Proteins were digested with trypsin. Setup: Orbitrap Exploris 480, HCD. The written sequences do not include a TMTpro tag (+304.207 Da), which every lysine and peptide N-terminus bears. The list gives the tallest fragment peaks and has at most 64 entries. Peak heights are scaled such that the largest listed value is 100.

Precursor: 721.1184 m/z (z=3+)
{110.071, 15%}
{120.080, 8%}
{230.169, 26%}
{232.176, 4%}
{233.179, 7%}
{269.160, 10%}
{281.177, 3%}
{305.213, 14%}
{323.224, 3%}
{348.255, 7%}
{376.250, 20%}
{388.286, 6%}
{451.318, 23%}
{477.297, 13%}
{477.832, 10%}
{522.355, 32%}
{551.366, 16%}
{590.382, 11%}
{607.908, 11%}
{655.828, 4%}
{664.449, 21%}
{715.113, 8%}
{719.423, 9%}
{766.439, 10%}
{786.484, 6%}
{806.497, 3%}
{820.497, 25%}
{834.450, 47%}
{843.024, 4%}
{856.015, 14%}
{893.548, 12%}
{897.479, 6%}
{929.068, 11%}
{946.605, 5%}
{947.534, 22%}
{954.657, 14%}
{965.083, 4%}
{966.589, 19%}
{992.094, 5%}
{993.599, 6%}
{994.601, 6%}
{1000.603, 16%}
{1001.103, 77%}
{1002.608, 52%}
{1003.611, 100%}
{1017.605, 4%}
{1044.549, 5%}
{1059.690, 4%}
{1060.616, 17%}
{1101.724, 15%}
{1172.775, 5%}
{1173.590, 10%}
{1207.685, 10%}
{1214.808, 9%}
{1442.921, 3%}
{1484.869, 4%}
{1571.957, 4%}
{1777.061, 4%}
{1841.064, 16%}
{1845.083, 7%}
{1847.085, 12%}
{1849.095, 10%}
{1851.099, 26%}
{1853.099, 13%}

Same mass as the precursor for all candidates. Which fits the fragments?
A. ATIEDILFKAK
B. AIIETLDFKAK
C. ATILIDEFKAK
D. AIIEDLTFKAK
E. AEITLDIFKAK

A fits best. Matched b and y ions per candidate: 24 for A, 12 for B, 17 for C, 12 for D and 17 for E.

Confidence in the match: high
Assignments: 120.080: F immonium, 305.213: tag ion, 348.255: a1, 376.250: b1, 451.318: y1, 477.297: b2, 477.832: y3^2, 522.355: y2, 551.366: y4^2, 590.382: b3, 607.908: y5^2, 664.449: y6^2, 715.113: p-18^3, 719.423: b4, 786.484: y8^2, 820.497: b9^2, 834.450: b5, 843.024: y9^2, 856.015: b10^2, 893.548: y10^2, 947.534: b6, 954.657: y3, 1060.616: b7, 1101.724: y4, 1207.685: b8, 1214.808: y5, 1442.921: y7, 1571.957: y8